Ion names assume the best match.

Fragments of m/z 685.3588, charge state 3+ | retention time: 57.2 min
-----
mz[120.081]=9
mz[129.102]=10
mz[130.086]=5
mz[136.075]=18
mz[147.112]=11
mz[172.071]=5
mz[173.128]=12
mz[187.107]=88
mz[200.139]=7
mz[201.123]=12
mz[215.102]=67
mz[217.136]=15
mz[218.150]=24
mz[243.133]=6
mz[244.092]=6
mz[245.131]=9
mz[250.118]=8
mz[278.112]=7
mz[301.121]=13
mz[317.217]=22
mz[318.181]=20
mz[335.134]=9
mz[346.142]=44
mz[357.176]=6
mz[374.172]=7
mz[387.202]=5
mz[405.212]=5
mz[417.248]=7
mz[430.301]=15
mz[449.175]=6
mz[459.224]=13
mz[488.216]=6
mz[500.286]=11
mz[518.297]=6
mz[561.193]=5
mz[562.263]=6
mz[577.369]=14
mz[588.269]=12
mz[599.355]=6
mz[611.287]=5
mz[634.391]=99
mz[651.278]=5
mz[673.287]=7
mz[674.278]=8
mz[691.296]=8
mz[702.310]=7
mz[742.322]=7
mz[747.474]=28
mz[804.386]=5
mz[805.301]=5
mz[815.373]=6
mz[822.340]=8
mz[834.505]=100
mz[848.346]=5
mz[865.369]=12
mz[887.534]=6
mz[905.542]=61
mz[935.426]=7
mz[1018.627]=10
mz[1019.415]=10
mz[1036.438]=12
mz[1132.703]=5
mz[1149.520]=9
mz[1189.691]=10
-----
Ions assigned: 147.112: y1 +K, 218.150: y2 +A, 317.217: y3 +V, 430.301: y4 +L, 577.369: y5 +F, 634.391: y6 +G, 747.474: y7 +L, 834.505: y8 +S, 905.542: y9 +A, 1018.627: y10 +L, 1189.691: y12 +GN, 215.102: b2 +DV, 346.142: b3 +M, 459.224: b4 +L, 588.269: b5 +E, 702.310: b6 +N, 865.369: b7 +Y, 1036.438: b9 +GN, 1149.520: b10 +L, 129.102: y1-H2O, 130.086: y1-NH3, 200.139: y2-H2O, 201.123: y2-NH3, 887.534: y9-H2O, 848.346: b7-NH3, 1019.415: b9-NH3, 187.107: a2, 172.071: internal GN, 217.136: internal ML-CO, 243.133: internal LE, 244.092: internal EN, 245.131: internal ML, 250.118: internal NY-CO, 278.112: internal NY, 318.181: internal LGF, 335.134: internal NYG, 357.176: internal LEN, 374.172: internal MLE, 405.212: internal SLGF, 417.248: internal GFLV, 449.175: internal NYGN, 488.216: internal MLEN, 120.081: imm. F, 136.075: imm. Y
Suggested sequence: DVMLENYGNLASLGFLVAK (0.99)
Modifications: none
Error: -0.4 ppm
Neutral mass: 2053.055 Da
Order taken from the database: D1-V2, G8-N9

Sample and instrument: The biological material was derived from Homo sapiens. Protease used: trypsin. Fragmentation by HCD.